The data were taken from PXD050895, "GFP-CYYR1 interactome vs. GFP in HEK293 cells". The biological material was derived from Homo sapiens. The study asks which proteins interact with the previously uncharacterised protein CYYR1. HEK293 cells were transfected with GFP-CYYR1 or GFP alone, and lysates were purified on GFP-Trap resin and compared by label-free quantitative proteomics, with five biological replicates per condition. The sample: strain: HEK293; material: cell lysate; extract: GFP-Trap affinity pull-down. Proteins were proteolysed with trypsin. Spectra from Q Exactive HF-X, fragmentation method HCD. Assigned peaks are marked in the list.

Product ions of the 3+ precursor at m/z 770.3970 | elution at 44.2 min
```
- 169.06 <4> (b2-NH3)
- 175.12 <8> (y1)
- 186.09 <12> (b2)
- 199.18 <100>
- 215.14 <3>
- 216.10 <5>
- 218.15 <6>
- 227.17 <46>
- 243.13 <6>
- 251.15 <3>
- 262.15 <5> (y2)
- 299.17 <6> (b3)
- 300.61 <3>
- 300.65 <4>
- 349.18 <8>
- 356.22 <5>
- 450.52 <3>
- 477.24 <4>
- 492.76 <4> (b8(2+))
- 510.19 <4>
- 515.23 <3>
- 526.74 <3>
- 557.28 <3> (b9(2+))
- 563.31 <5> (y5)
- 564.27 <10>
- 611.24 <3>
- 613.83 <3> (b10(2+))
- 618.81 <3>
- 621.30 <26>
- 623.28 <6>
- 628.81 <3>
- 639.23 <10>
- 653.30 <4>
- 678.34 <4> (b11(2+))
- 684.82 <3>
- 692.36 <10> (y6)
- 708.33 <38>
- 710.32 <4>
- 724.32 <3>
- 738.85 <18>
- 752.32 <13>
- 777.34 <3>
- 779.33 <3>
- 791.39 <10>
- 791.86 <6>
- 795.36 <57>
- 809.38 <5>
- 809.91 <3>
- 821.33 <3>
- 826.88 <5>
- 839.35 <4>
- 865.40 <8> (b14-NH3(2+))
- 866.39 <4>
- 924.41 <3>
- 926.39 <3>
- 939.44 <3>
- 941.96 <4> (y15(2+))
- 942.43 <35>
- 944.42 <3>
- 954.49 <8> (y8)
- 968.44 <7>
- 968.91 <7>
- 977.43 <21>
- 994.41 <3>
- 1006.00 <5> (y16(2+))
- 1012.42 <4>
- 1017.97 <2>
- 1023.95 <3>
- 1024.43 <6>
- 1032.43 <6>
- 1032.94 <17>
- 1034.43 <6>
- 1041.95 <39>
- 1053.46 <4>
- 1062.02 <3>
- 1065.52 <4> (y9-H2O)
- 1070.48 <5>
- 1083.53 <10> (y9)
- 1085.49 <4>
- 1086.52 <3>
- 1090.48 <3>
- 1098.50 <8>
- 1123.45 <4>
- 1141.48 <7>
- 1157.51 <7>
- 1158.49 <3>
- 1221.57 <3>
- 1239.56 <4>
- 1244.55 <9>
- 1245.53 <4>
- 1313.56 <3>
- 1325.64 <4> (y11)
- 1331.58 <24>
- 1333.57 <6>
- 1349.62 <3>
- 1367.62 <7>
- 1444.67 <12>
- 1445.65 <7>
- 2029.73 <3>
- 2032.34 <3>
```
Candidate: NALKYEHKEIEYVETVTSR (prob. 90%)
PTMs: none
Theoretical neutral mass: 2308.1699 Da
Error: -0.3 ppm
Share of listed intensity explained: 12%
Bond coverage: 11 of 18
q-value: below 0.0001
Order taken from the database: N1-A2, Y5-K8, Y12-V13, T15-T17
Probably co-isolated: LLEGEDAHLSSSQFSSGSQSSR/3 at m/z 770.36, with 227.17 = b2 | 349.18 = y3 | 356.22 = b3 | 477.24 = y4 | 564.27 = y5 | 708.33 = y7 | 795.36 = y8 | 1070.48 = y10 | 1157.51 = y11 | 1331.58 = y13